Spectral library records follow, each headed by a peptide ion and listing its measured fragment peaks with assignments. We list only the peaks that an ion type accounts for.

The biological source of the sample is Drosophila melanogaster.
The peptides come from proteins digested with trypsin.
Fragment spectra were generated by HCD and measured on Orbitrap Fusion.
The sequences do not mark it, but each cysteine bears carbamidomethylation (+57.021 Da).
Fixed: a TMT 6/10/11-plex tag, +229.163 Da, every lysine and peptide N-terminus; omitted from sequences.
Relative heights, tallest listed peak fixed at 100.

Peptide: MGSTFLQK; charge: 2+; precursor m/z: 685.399
[230.170, 100] [whole tag]
[376.275, 29] [y1]
[753.379, 26] [b5]
[504.334, 22] [y2]
[606.311, 20] [b4]
[1009.586, 18] [y7]
[866.464, 17] [b6]
[725.385, 17] [a5]
[617.417, 14] [y3]
[994.523, 14] [b7]
[333.214, 14] [a1]
[361.210, 14] [b1]
[764.485, 12] [y4]
[505.264, 10] [b3]
[418.231, 10] [b2]
[735.369, 7] [b5-H2O]
[578.317, 6] [a4]
[952.567, 6] [y6]
[487.307, 5] [y2-NH3]
[865.536, 5] [y5]
[676.393, 5] [prec-H2O^2]
[838.469, 4] [a6]
[477.268, 3] [a3]
[120.081, 3] [Imm-F]
[966.524, 3] [a7]
[588.300, 2] [b4-H2O]
Certainty: near certain, 99%

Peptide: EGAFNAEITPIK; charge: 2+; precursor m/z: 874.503
[586.412, 100] [y3]
[948.462, 85] [b7]
[230.170, 67] [whole tag]
[376.275, 56] [y1]
[748.382, 42] [b5]
[1061.546, 38] [b8]
[687.460, 38] [y4]
[487.271, 37] [b3]
[1162.594, 32] [b9]
[819.419, 29] [b6]
[634.339, 24] [b4]
[359.212, 21] [b1]
[459.276, 20] [a3]
[416.234, 19] [b2]
[920.468, 17] [a7]
[331.218, 16] [a1]
[800.545, 14] [y5]
[606.345, 13] [a4]
[1144.582, 12] [b9-H2O]
[865.990, 10] [prec-NH3^2]
[791.425, 9] [a6]
[720.388, 8] [a5]
[929.588, 8] [y6]
[1000.623, 8] [y7]
[1033.549, 8] [a8]
[865.499, 8] [prec-H2O^2]
[1114.663, 7] [y8]
[315.130, 7] [NAE internal]
[1134.598, 6] [a9]
[120.081, 6] [Imm-F]
[489.361, 6] [y2]
[1389.795, 6] [y11]
[1261.735, 5] [y9]
[1372.731, 5] [b11]
[931.434, 5] [b7-NH3]
Certainty: near certain, 99%

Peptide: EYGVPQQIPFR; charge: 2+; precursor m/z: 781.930
[230.169, 100] [whole tag]
[678.365, 51] [b4]
[579.297, 50] [b3]
[359.212, 48] [b1]
[885.493, 34] [y7]
[331.217, 28] [a1]
[354.176, 26] [PQQ internal]
[1204.645, 22] [y10]
[650.370, 20] [a4]
[175.119, 19] [y1]
[419.239, 18] [y3]
[402.212, 15] [y3-NH3]
[1041.584, 12] [y9]
[1031.535, 11] [b7]
[467.260, 11] [PQQI internal]
[522.275, 8] [b2]
[903.476, 7] [b6]
[305.160, 6] [y2-NH3]
[532.323, 5] [y4]
Certainty: near certain, 99%

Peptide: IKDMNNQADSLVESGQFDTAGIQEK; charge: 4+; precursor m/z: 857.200
[788.413, 100] [b10^2]
[745.397, 89] [b9^2 iso1]
[744.897, 84] [b9^2]
[633.375, 83] [y3]
[803.481, 74] [y5]
[376.275, 69] [y1]
[844.953, 69] [b11^2]
[779.408, 68] [b10-H2O^2]
[120.081, 50] [Imm-F]
[505.318, 45] [y2]
[836.449, 39] [b11-NH3^2]
[651.865, 37] [b7^2]
[959.510, 34] [b13^2 iso1]
[230.169, 32] [whole tag]
[835.950, 28] [b11-H2O^2]
[616.350, 26] [y3-NH3]
[894.487, 25] [b12^2]
[408.273, 24] [b3^2]
[874.518, 22] [y6]
[959.011, 21] [b13^2]
[746.460, 20] [y4]
[199.071, 19] [ES-H2O internal]
[587.836, 17] [b6^2]
[186.087, 16] [GQ internal]
[687.386, 15] [b8^2]
[1090.591, 15] [y8]
[273.118, 15] [SGQ internal]
[308.187, 15] [y3-H2O^2]
[736.383, 12] [b9-NH3^2]
[217.082, 12] [ES internal]
[1002.520, 11] [b14^2]
[975.566, 10] [y7]
[530.816, 9] [b5^2]
[1174.670, 9] [b6]
[201.123, 8] [SL internal]
[145.060, 8] [SG internal]
[1237.670, 8] [y9]
[343.254, 7] [b1]
Certainty: near certain, 99%